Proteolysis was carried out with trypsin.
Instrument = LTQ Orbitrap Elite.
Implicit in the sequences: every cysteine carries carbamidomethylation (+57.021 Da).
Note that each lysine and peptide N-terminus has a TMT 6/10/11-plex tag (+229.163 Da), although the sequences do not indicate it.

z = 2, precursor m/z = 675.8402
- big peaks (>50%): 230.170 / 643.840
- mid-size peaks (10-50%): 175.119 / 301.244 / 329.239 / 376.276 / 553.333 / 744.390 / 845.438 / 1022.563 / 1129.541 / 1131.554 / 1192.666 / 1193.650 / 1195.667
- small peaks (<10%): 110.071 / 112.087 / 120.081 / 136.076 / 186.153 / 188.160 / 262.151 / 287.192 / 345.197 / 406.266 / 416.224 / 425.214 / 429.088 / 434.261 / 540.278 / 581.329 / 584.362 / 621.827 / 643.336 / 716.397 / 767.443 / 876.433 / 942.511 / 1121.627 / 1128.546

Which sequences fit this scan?
- GFFYTPM(+15.99)SR, probability 99%

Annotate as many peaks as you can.
230.170,whole tag
643.840,precursor-CH4SO++
175.119,y1+
553.333,a3+
845.438,b5+
744.390,b4+
120.081,immonium F
581.329,b3+
406.266,a2+
136.076,immonium Y
716.397,a4+
262.151,y2+
287.192,b1+
112.087,immonium R-NH3
434.261,b2+

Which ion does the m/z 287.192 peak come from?
The peak at m/z 287.192 comes from b1+, that is, the first residue (G), charge 1+.

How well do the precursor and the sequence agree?
The m/z should be 675.8393 in theory, so the error is +1.3 ppm.